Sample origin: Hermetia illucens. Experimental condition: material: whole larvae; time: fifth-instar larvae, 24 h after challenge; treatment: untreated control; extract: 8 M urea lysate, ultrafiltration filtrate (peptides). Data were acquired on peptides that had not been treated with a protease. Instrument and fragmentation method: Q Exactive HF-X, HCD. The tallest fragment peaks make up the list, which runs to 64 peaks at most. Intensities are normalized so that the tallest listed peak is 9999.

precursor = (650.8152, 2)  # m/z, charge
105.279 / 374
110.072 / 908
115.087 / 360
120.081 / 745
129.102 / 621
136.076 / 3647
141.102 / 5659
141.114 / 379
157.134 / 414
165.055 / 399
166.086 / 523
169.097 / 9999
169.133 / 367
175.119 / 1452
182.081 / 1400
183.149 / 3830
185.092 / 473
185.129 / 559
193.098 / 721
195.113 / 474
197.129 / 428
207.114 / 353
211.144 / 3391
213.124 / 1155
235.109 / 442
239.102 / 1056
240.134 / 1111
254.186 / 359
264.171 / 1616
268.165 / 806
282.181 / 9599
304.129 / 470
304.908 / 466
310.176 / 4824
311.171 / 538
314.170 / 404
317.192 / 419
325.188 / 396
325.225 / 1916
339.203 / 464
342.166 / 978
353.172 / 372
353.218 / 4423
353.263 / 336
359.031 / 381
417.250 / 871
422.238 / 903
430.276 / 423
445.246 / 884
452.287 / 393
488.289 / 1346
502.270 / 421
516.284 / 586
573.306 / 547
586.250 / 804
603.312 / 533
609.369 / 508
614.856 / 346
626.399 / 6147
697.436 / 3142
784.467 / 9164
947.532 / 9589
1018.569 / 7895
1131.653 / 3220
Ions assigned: y1+ +Y (182.081); y2+ +G (239.102); y5+ +PSY (586.250); b3+ +AAP (240.134); b4+ +A (311.171); b6+ +VY (573.306); a2+ (115.087); imm. Y (136.076)
Top candidate: AAPAVYAAPSYGY
Estimated probability: 90%
Competing matches: none
Calculated monoisotopic mass: 1299.6136 Da | Precursor mass error: +1.8 ppm | Bonds covered: 6 of 12 | From protein: Uncharacterized protein (HERILL_LOCUS4010, A0A7R8UHX2) | Protein's organism: Hermetia illucens | Residues whose order the peaks leave open: A1-P3, V5-Y6, P9-Y11